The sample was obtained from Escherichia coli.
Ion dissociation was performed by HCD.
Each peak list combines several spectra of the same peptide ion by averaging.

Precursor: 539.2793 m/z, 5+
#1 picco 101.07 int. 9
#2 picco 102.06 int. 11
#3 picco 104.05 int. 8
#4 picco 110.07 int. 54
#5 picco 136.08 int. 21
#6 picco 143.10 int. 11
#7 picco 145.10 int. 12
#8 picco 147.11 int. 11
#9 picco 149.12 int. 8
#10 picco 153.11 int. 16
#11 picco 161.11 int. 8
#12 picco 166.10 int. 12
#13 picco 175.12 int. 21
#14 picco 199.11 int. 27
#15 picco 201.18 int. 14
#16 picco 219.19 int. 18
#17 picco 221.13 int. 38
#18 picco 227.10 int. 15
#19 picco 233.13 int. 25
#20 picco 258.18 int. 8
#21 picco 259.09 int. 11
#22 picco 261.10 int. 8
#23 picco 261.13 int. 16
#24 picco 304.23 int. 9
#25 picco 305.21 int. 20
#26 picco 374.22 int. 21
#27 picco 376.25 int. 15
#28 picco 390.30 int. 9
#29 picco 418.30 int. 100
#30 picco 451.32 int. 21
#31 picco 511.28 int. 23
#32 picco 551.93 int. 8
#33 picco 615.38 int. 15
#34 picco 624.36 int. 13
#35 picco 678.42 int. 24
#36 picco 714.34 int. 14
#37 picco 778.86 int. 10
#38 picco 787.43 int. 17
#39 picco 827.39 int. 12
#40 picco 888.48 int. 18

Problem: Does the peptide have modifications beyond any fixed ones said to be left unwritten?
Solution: Yes, record an iTRAQ 8-plex tag on the N-terminus.

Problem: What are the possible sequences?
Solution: (itraq8)-LPYITFPEGSEEHTYLHAQR
Confidence: 99%
Competing matches: none

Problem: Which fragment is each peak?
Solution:
ion	m/z
imm. Q	101.07
imm. E	102.06
imm. H	110.07
imm. Y	136.08
y1	175.12
int. PE-CO	199.11
int. PE	227.10
int. PY-CO	233.13
int. EE	259.09
int. PY	261.13
intact tag	305.21
y3	374.22
a1	390.30
b1	418.30
y4	511.28
y14^3	551.93
y5	624.36
b3	678.42
y12^2	714.34
y13^2	778.86
y6	787.43
y14^2	827.39
y7	888.48